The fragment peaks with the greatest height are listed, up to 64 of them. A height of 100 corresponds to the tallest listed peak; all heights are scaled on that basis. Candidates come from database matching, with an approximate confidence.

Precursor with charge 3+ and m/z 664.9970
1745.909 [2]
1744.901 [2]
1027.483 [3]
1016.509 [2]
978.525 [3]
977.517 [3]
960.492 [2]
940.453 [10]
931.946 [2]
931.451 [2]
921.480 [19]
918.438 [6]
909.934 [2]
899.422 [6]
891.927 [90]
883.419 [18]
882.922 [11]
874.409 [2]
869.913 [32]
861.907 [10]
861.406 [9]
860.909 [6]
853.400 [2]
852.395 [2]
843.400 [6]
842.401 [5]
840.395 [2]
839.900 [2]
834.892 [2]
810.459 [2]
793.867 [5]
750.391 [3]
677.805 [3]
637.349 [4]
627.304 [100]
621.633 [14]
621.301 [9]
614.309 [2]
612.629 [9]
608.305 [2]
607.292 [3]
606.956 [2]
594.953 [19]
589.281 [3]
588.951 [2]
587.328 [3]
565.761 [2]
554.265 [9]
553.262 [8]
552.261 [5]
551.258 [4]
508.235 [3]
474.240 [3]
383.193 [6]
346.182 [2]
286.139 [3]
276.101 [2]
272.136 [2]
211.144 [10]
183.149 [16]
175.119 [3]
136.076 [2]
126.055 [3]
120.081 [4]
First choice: IPPVNTNLENLYLQGNR and a calcium ion in place of two protons (+37.947 Da), position not fixed by the fragments
Confidence: fairly confident, 90%
Protein match: Fibromodulin (FMOD, Q06828) | Location: 308-324
Annotated peaks:
Imm-Y 136.076
y1 175.119
a2 183.149
b2 211.144
y2-NH3 272.136
y3 346.182
y4 474.240
y5 587.328
y15³⁺ 594.953
y16³⁺ 627.304
y11-NH3²⁺ 677.805
y6 750.391
y13²⁺ 793.867
y14-NH3²⁺ 834.892
y14²⁺ 843.400
y15-H2O²⁺ 882.922
y15-NH3²⁺ 883.419
y15²⁺ 891.927
y16-H2O²⁺ 931.451
y16-NH3²⁺ 931.946
y16²⁺ 940.453
y8-NH3 960.492
y8 977.517
y8 iso1 978.525

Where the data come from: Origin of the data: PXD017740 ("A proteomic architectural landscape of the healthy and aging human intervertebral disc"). The sample was prepared from Homo sapiens. Spatial proteomics of human lumbar intervertebral discs from a young and an aged cadaver, sampling 11 locations (outer and inner annulus fibrosus, nucleus pulposus and transition zone) across three disc levels to build a reference proteome and describe age-related changes. Sample details: material: intervertebral disc; extract: 4M guanidine hydrochloride extract, tryptic peptides; fraction: high pH reversed-phase fraction 2. Digestion was done with trypsin. For these measurements the instrument was Orbitrap Fusion Lumos and fragmentation was done by HCD.